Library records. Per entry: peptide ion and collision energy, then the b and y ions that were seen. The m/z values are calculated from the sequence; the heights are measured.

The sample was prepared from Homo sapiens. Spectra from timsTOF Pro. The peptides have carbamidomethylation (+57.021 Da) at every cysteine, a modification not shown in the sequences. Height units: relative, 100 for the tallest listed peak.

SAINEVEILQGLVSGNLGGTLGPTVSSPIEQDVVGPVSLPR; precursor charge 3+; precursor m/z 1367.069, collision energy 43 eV
272.172 98 (y2) / 385.256 84 (y3) / 472.288 87 (y4) / 614.314 45 (b6) / 668.409 79 (y6) / 725.430 97 (y7) / 753.420 84 (y14++) / 824.499 38 (y8) / 840.452 92 (y16++) / 856.441 53 (b8)
969.525 68 (b9) / 989.036 64 (y19++) / 1017.547 88 (y20++) / 1097.584 100 (b10) / 1154.605 36 (b11) / 1181.634 98 (y24++) / 1238.176 38 (y25++) / 1267.689 21 (b12) / 1295.695 49 (y12) / 1323.708 47 (y27++)
1366.758 9 (b13) / 1367.224 60 (y28++) / 1416.759 90 (y29++)

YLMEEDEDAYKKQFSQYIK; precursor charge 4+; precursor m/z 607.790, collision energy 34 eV
408.195 37 (b3) / 423.260 65 (y3) / 537.238 9 (b4) / 551.319 100 (y4) / 585.338 100 (y9++) / 638.351 63 (y5) / 702.388 67 (y11++) / 759.901 75 (y12++) / 785.419 65 (y6) / 824.422 73 (y13++)
881.936 78 (y14++) / 913.478 9 (y7) / 946.457 12 (y15++) / 1010.979 60 (y16++) / 1025.377 32 (b8) / 1041.573 78 (y8) / 1169.668 21 (y9) / 1332.731 41 (y10) / 1403.768 40 (y11)

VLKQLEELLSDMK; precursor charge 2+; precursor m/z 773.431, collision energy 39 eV
278.153 71 (y2) / 341.255 75 (b3) / 469.313 96 (b4) / 480.212 63 (y4) / 593.296 76 (y5) / 706.380 76 (y6) / 835.423 12 (y7) / 953.567 100 (b8) / 964.466 96 (y8) / 1077.550 75 (y9)
1153.683 45 (b10) / 1205.608 69 (y10)

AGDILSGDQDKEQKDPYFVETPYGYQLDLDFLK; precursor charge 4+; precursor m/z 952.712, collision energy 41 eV
244.093 41 (b3) / 357.177 40 (b4) / 470.261 34 (b5) / 635.376 42 (y5) / 687.851 84 (y11++) / 736.377 100 (y12++) / 750.403 49 (y6) / 786.901 52 (y13++) / 863.487 56 (y7) / 930.934 63 (b17++)
974.491 49 (y16++) / 991.546 33 (y8) / 1004.468 72 (b18++) / 1054.003 74 (b19++) / 1118.524 38 (b20++) / 1154.609 42 (y9) / 1169.048 30 (b21++) / 1327.616 62 (b24++)

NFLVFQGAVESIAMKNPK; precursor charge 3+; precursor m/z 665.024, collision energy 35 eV
262.119 41 (b2) / 358.208 78 (y3) / 375.203 62 (b3) / 474.271 20 (b4) / 486.303 39 (y4) / 617.344 70 (y5) / 622.837 86 (y12++) / 688.381 53 (y6) / 749.398 50 (b6) / 760.401 96 (y14++)
801.465 79 (y7) / 866.477 100 (y16++) / 875.453 56 (b16++) / 888.497 51 (y8) / 1017.540 38 (y9) / 1187.645 53 (y11) / 1244.667 54 (y12)

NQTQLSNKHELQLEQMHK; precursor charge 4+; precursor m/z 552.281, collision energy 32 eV
284.172 72 (y2) / 415.212 86 (y3) / 472.215 50 (b4) / 526.268 8 (b9++) / 646.824 23 (y10++) / 647.331 100 (b11++) / 672.313 49 (y5) / 711.360 83 (b12++) / 785.397 41 (y6) / 832.424 67 (b14++)
867.951 61 (y14++) / 896.453 66 (b15++) / 913.456 55 (y7) / 914.469 42 (b8) / 931.981 50 (y15++) / 1292.642 56 (y10)

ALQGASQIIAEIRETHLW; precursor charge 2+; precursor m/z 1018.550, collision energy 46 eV
313.187 66 (b3) / 528.278 48 (b6) / 556.288 39 (y4) / 656.336 39 (b7) / 769.420 100 (b8) / 841.432 55 (y6) / 882.504 47 (b9) / 953.541 41 (b10) / 954.516 51 (y7) / 1082.584 14 (b11)
1083.558 20 (y8) / 1154.595 36 (y9) / 1195.668 31 (b12) / 1267.679 47 (y10)

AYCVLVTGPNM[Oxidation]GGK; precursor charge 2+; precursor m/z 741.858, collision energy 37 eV
395.138 100 (b3) / 494.207 100 (b4) / 777.356 59 (y8) / 876.424 68 (y9) / 989.508 78 (y10)

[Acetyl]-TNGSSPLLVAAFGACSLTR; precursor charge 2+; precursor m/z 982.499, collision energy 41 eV
764.372 68 (y7) / 812.415 100 (b8) / 982.477 66 (y9) / 982.520 71 (b10) / 1200.626 43 (b12)

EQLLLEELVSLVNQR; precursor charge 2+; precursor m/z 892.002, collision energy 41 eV
258.108 49 (b2) / 303.178 12 (y2) / 371.193 50 (b3) / 417.220 100 (y3) / 484.277 52 (b4) / 516.289 39 (y4) / 597.361 50 (b5) / 629.373 30 (y5) / 716.405 72 (y6) / 726.403 22 (b6)
815.473 26 (y7) / 855.446 12 (b7) / 928.557 28 (y8) / 968.530 22 (b8) / 1057.600 27 (y9) / 1067.598 42 (b9) / 1186.643 24 (y10) / 1299.727 10 (y11)

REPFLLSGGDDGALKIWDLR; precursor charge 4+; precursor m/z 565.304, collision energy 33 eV
288.203 94 (y2) / 383.204 40 (b3) / 403.230 38 (y3) / 530.272 98 (b4) / 536.319 100 (y9++) / 589.309 24 (y4) / 643.356 64 (b5) / 651.346 62 (y11++) / 679.857 5 (y12++) / 702.393 68 (y5)
708.367 63 (y13++) / 751.884 39 (y14++) / 756.440 44 (b6) / 808.426 40 (y15++) / 830.488 36 (y6) / 943.572 5 (y7) / 1014.609 12 (y8) / 1071.631 30 (y9) / 1186.658 32 (y10) / 1301.685 38 (y11)